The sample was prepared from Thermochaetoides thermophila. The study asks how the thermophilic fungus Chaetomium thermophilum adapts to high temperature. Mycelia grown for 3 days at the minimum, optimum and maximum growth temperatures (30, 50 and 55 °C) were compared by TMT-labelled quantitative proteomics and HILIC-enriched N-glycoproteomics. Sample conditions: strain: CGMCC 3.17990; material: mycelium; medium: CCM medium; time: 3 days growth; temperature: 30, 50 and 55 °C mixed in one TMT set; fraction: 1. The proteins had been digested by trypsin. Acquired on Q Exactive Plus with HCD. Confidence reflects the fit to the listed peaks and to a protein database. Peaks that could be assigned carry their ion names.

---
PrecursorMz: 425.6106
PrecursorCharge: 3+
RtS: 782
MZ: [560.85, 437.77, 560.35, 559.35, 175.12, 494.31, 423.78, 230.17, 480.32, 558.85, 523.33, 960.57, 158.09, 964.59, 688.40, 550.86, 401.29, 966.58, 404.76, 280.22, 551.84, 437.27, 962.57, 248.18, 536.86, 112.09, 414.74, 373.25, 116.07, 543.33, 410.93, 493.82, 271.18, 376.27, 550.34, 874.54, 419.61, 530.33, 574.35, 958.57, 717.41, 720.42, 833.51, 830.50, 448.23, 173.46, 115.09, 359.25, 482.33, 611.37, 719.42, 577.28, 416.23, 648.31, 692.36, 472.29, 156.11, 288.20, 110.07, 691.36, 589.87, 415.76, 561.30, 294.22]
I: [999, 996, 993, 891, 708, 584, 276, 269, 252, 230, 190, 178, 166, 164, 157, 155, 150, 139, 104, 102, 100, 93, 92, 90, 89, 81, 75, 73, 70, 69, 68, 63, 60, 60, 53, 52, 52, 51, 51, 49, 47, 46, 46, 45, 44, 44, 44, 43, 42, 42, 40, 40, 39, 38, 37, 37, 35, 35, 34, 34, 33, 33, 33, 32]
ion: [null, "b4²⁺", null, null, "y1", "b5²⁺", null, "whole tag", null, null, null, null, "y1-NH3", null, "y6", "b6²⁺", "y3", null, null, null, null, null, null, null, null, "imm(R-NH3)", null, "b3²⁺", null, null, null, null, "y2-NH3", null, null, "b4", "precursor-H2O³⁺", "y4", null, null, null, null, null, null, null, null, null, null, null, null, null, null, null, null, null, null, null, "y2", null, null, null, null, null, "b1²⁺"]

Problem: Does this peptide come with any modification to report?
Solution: Yes. Mods: a TMT 6/10/11-plex tag on the N-terminus and a TMT 6/10/11-plex tag on K1.

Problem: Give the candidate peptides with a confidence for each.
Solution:
- [TMT6plex]-K[TMT6plex]GTELLR [very high, 99%]

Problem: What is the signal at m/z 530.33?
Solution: At m/z 530.33: y4, corresponding to the last 4 residues (ELLR), charge 1+.

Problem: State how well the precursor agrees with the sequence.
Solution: Taking 425.6114 as the calculated m/z, the error equals -1.9 ppm.